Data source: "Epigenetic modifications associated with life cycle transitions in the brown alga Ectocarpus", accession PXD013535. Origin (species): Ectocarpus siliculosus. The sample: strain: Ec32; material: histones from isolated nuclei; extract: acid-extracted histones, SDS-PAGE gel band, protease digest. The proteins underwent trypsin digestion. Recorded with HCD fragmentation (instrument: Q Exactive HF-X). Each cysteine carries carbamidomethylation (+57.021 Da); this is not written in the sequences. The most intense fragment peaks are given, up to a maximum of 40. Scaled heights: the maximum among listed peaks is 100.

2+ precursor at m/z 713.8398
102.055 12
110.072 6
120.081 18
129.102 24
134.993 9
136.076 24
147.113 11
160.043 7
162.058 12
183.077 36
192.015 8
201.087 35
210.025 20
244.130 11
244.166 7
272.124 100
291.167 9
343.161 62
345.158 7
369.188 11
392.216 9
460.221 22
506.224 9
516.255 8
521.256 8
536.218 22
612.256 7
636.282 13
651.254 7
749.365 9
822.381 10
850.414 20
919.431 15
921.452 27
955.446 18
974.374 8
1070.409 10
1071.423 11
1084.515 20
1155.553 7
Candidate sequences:
  [Acetyl]-SAAAYATIDETSGK | 0.99
Error: +1.9 ppm
Matched intensity: 65%
Backbone bonds with an ion: 11 of 13
Stretches of unproven order: S1-A2, S12-G13
Fragment assignments: b3 = 272.124 | b4 = 343.161 | b2-H2O = 183.077 | b2 = 201.087 | y9 = 921.452 | imm. Y = 136.076 | y1-H2O = 129.102 | y10 = 1084.515 | y8 = 850.414 | y6 = 636.282 | a1 = 102.055 | y1 = 147.113 | a3 = 244.130 | b5 = 506.224 | y4 = 392.216 | y7 = 749.365 | y3 = 291.167 | y5 = 521.256 | y11 = 1155.553